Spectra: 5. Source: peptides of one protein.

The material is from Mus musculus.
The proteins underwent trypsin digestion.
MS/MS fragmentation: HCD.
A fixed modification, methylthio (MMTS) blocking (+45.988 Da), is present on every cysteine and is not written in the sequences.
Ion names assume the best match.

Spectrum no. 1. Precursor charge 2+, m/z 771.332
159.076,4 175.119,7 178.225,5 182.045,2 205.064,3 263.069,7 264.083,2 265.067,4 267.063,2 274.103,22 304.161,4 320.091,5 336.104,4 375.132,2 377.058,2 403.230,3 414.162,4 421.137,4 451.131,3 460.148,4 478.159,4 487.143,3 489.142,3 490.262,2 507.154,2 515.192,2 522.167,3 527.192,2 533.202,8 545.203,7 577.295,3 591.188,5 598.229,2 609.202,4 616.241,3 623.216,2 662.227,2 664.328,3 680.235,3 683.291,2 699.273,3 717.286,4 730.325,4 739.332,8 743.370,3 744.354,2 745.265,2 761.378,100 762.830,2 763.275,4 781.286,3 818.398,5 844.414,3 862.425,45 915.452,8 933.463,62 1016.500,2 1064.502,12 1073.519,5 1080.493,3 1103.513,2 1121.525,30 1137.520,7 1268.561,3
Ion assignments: y7 (761.378); y9 (933.463); y8 (862.425); y11 (1121.525); b3 (274.103); y10 (1064.502); precursor-CH4SO++ (739.332); y9-H2O (915.452); y1 (175.119); b6-CH4SO (545.203); internal DM[Oxidation] (263.069); internal DM[Oxidation]G (320.091); b6-H2O (591.188); b5-H2O (460.148); b8-CH4SO (717.286); b5 (478.159); b6 (609.202); b2 (159.076); b5-CH4SO (414.162); internal M[Oxidation]GM (336.104); b8-H2O (763.275); b4 (421.137); y2 (304.161); y6 (664.328); y7-H2O (743.370); internal DM[Oxidation]GM (451.131); b7-CH4SO (616.241); b8 (781.286); internal M[Oxidation]G (205.064); y12 (1268.561); y8-H2O (844.414); y5 (577.295); b7 (680.235); y3 (403.230); b7-H2O (662.227); y11-H2O (1103.513); y4 (490.262); y7-NH3 (744.354); y13-H2O++ (683.291)
Top candidate: SADM[Oxidation]GMATPSSSVER
Posterior probability: 99%

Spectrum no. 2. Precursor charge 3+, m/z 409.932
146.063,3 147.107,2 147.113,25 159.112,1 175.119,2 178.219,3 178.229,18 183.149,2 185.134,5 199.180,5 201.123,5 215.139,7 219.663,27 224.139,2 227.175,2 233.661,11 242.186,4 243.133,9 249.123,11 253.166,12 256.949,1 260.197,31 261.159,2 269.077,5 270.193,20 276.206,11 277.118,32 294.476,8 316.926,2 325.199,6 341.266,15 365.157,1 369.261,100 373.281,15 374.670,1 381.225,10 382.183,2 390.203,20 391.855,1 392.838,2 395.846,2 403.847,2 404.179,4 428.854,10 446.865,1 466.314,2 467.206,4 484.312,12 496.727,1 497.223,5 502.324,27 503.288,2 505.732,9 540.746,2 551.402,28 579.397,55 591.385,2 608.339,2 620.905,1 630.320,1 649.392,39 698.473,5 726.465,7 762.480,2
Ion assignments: b3 (369.261); b5 (579.397); y5 (649.392); internal FE (277.118); y2 (260.197); a5 (551.402); y4 (502.324); y1 (147.113); b2 (270.193); internal LFE (390.203); a3 (341.266); y3 (373.281); b2-NH3 (253.166); y4-H2O (484.312); internal FE-CO (249.123); b4++ (233.661); internal EI (243.133); b6 (726.465); internal EI-CO (215.139); y5++ (325.199); b3++ (185.134); internal IL-CO (199.180); a6 (698.473); y2-H2O (242.186); b4 (466.314); internal LFEI (503.288); internal LF (261.159); y6 (762.480); internal IL (227.175)
Top candidate: LRVPLFEILK
Posterior probability: 99%

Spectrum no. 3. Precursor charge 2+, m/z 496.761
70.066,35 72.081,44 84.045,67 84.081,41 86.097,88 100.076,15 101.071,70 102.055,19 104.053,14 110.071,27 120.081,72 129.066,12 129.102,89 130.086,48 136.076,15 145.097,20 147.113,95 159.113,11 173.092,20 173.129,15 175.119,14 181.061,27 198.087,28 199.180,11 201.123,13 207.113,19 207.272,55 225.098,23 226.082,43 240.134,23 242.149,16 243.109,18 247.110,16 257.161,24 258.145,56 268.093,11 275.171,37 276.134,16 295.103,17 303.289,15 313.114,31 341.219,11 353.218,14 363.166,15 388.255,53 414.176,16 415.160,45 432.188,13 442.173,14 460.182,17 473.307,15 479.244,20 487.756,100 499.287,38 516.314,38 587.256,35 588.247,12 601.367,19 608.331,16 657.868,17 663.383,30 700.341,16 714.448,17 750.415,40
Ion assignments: precursor-H2O++ (487.756); y1 (147.113); y1-H2O (129.102); imm L/I (86.097); imm F (120.081); a1 (101.071); imm Q-NH3 (84.045); y2-NH3 (258.145); y3 (388.255); y1-NH3 (130.086); b2-NH3 (226.082); imm K-NH3 (84.081); y6 (750.415); y4-NH3 (499.287); y4 (516.314); y2 (275.171); b5-H2O (587.256); b3-NH3 (313.114); y5 (663.383); y2-H2O (257.161); b2-H2O (225.098); b2 (243.109); b4-NH3 (460.182); b6-H2O (700.341); internal QL (242.149); internal FQ (276.134); internal SFQ (363.166); b5-NH3 (588.247)
Top candidate: QNSFQLQK
Posterior probability: 99%

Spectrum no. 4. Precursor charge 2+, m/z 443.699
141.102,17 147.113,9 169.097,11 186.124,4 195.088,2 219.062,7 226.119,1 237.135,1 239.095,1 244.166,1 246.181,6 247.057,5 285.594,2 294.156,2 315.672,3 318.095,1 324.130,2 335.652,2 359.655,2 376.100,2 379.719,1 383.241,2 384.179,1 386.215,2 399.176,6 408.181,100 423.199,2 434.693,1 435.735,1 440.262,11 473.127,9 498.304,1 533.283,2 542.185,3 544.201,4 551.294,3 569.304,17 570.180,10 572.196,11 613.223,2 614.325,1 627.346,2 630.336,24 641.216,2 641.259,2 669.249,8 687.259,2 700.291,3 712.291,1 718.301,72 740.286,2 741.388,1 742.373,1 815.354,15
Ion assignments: y7++ (408.181); y6 (718.301); a2 (141.102); y5 (569.304); y7 (815.354); y4 (440.262); b2 (169.097); internal PCEGH (570.180); internal CEGH (473.127); y1 (147.113); internal PCEGHV (669.249); internal PC-CO (219.062); y7-H2O++ (399.176); y2 (246.181); internal PC (247.057); y6-H2O (700.291); y5-H2O (551.294); y3 (383.241); b6 (641.216); internal EGH (324.130); internal GHV (294.156); internal EGHV (423.199); internal PCE (376.100); y6++ (359.655); b7 (740.286); internal GH (195.088); a6 (613.223); a7 (712.291); b3 (318.095); internal HV (237.135); precursor-H2O++ (434.693)
Top candidate: APCEGHVK
Posterior probability: 99%

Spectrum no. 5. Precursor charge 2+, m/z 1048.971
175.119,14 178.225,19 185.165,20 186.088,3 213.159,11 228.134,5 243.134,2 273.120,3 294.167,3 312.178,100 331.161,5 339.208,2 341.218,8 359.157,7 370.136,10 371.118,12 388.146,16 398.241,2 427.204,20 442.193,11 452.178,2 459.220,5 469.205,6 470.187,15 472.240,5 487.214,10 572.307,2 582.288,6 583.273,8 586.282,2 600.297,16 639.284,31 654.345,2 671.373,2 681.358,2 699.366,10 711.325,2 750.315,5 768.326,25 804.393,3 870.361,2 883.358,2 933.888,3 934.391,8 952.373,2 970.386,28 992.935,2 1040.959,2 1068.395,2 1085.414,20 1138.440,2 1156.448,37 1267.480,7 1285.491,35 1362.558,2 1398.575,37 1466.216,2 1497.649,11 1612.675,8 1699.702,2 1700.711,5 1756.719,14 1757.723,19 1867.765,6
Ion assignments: y2 (312.178); y12 (1398.575); y10 (1156.448); y11 (1285.491); y5 (639.284); y8 (970.386); y6 (768.326); a2 (185.165); y3 (427.204); y9 (1085.414); y16 isotope (1757.723); b6 (600.297); internal QGSD (388.146); y1 (175.119); y16 (1756.719); b2 (213.159); y13 (1497.649); b7 (699.366); b3 (341.218); y14 (1612.675); b6-NH3 (583.273); y11-H2O (1267.480); internal GSDV (359.157); b6-H2O (582.288); y17-NH3 (1867.765); y6-H2O (750.315); internal VQ (228.134); y17-H2O++ (933.888); internal QGS (273.120); y2-H2O (294.167); internal QG (186.088); y10-H2O (1138.440); y7 (883.358); y9-NH3 (1068.395); y8-H2O (952.373); a7 (671.373); a6 (572.307); y16-NH3++ (870.361); y15 (1699.702); b7-H2O (681.358); b4 (398.241); internal LE (243.134)
Top candidate: IVQGSDVLEADSDEPDDHR
Posterior probability: 99%

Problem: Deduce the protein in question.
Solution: Probable helicase senataxin (Setx, A2AKX3).